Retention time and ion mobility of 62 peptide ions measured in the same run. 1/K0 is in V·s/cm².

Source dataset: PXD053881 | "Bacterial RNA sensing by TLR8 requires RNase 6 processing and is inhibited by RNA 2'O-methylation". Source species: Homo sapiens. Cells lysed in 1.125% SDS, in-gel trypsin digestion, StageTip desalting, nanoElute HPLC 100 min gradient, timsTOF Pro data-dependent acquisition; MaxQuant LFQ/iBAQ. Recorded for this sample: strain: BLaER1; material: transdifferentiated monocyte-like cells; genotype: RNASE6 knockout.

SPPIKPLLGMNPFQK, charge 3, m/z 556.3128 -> 1/K0 0.766, RT 70.9 min
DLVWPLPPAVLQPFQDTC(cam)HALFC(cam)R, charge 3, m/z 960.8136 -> 1/K0 1.020, RT 94.6 min
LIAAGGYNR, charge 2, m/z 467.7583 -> 1/K0 0.822, RT 16.6 min
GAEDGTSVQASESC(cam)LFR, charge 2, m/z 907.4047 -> 1/K0 1.082, RT 50.1 min
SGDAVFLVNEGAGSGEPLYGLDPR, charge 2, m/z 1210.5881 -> 1/K0 1.276, RT 81.2 min
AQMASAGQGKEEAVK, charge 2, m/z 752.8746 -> 1/K0 1.016, RT 20.0 min
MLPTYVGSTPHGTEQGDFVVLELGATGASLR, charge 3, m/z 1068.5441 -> 1/K0 1.117, RT 84.1 min
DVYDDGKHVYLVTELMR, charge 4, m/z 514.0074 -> 1/K0 0.813, RT 71.5 min
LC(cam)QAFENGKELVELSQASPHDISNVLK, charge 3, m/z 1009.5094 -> 1/K0 1.167, RT 80.5 min
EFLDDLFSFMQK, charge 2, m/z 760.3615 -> 1/K0 1.019, RT 94.1 min
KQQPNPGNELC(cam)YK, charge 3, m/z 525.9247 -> 1/K0 0.797, RT 15.8 min
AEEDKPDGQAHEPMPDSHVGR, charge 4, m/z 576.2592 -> 1/K0 0.878, RT 11.9 min
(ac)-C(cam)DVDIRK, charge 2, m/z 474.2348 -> 1/K0 0.810, RT 13.8 min
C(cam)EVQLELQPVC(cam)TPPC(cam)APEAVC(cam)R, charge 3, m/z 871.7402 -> 1/K0 0.951, RT 70.3 min
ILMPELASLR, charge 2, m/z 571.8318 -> 1/K0 0.862, RT 73.4 min
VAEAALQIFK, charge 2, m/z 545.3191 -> 1/K0 0.883, RT 62.1 min
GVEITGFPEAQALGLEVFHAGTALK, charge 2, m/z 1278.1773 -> 1/K0 1.359, RT 88.8 min
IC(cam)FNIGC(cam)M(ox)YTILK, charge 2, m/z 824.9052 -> 1/K0 1.060, RT 76.8 min
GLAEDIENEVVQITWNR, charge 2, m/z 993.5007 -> 1/K0 1.137, RT 91.5 min
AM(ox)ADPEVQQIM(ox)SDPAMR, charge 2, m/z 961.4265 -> 1/K0 1.113, RT 42.1 min
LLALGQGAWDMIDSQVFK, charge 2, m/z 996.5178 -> 1/K0 1.163, RT 90.5 min
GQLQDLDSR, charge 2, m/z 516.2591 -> 1/K0 0.845, RT 18.5 min
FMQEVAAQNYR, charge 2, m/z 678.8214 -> 1/K0 0.941, RT 33.5 min
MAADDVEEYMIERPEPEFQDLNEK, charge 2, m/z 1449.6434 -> 1/K0 1.371, RT 75.3 min
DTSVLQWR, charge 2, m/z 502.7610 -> 1/K0 0.813, RT 50.6 min
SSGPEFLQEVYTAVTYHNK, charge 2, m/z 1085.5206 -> 1/K0 1.212, RT 84.8 min
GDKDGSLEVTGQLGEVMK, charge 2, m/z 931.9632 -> 1/K0 1.106, RT 57.0 min
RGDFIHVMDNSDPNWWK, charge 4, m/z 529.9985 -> 1/K0 0.871, RT 69.3 min
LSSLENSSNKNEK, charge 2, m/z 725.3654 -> 1/K0 1.026, RT 6.3 min
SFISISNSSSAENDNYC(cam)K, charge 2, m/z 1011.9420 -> 1/K0 1.131, RT 46.5 min
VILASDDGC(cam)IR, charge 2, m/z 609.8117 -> 1/K0 0.910, RT 33.3 min
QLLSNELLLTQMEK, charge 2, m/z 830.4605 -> 1/K0 1.094, RT 76.6 min
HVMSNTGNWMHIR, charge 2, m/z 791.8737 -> 1/K0 1.074, RT 32.3 min
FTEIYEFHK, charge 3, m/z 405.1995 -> 1/K0 0.736, RT 39.9 min
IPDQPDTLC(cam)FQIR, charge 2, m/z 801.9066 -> 1/K0 1.016, RT 67.4 min
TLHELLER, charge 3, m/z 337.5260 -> 1/K0 0.691, RT 23.8 min
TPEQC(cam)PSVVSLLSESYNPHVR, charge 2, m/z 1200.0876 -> 1/K0 1.258, RT 72.3 min
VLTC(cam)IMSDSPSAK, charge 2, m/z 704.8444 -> 1/K0 1.008, RT 40.1 min
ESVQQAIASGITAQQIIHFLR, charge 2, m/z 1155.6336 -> 1/K0 1.443, RT 88.4 min
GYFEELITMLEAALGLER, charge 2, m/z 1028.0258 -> 1/K0 1.183, RT 95.6 min
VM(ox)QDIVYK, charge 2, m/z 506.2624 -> 1/K0 0.844, RT 30.7 min
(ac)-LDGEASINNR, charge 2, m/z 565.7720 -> 1/K0 0.879, RT 24.0 min
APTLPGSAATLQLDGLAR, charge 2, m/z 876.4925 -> 1/K0 1.102, RT 73.4 min
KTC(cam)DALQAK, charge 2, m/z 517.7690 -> 1/K0 0.839, RT 4.3 min
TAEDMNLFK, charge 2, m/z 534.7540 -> 1/K0 0.859, RT 44.7 min
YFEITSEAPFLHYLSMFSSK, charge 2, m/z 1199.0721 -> 1/K0 1.250, RT 91.8 min
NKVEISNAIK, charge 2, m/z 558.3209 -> 1/K0 0.877, RT 14.2 min
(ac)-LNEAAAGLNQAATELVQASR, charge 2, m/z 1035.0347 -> 1/K0 1.157, RT 84.5 min
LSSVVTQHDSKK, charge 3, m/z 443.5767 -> 1/K0 0.734, RT 5.9 min
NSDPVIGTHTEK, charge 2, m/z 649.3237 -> 1/K0 0.948, RT 8.7 min
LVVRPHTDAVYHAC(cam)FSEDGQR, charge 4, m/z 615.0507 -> 1/K0 0.942, RT 33.8 min
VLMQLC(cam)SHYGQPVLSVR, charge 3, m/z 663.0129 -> 1/K0 0.844, RT 64.8 min
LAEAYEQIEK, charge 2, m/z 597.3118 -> 1/K0 0.908, RT 29.1 min
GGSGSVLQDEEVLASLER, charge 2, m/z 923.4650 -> 1/K0 1.100, RT 75.9 min
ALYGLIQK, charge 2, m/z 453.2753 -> 1/K0 0.797, RT 44.9 min
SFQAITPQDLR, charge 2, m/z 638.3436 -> 1/K0 0.919, RT 52.3 min
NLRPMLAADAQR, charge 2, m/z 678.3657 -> 1/K0 0.965, RT 24.4 min
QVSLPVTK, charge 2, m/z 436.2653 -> 1/K0 0.821, RT 25.2 min
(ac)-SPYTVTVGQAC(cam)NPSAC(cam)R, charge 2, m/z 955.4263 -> 1/K0 1.091, RT 35.8 min
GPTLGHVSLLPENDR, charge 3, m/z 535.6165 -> 1/K0 0.803, RT 50.3 min
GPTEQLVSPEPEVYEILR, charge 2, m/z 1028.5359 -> 1/K0 1.176, RT 81.0 min
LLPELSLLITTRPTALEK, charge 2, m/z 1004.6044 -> 1/K0 1.262, RT 85.4 min